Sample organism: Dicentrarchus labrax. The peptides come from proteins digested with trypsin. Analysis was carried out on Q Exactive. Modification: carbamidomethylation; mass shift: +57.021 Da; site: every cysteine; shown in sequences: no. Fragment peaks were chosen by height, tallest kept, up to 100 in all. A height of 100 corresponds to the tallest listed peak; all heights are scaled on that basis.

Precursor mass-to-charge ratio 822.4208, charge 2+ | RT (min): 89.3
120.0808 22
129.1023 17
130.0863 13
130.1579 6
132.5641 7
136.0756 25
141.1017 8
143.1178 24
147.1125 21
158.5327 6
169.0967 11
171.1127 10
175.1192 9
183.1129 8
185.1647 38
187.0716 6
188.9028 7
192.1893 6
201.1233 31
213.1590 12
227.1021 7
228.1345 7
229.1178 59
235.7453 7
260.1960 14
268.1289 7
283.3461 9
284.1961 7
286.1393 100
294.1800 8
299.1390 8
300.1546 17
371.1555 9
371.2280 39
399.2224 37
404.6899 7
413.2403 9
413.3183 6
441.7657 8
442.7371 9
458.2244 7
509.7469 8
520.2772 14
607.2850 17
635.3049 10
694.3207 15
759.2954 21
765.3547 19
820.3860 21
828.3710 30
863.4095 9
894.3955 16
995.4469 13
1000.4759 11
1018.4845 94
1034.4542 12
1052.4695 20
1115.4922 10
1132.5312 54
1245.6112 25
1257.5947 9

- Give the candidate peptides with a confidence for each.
  VEGIINPTNAEMDLK, probability 99%

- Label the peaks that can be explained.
  y1-H2O+	129.1023
y1-NH3+	130.0863
int GI-CO	143.1178
y1+	147.1125
int GI	171.1127
int EG	187.0716
a2+	201.1233
int IN	228.1345
b2+	229.1178
y2+	260.1960
b3-H2O+	268.1289
int GII	284.1961
b3+	286.1393
int EGI	300.1546
a4+	371.2280
b4+	399.2224
int EGII	413.2403
y9++	509.7469
y5+	635.3049
y7+	820.3860
y9-H2O+	1000.4759
y9+	1018.4845
y10-NH3+	1115.4922
y10+	1132.5312
y11+	1245.6112
Probably mixed in: VIPASDLSEQISTAGTEASGTGNMK, charge 3, m/z 822.07; its peaks: b2+ 213.1590, y6+ 607.2850, y7+ 694.3207, y8+ 765.3547, y9+ 894.3955, y10+ 995.4469, y11+ 1052.4695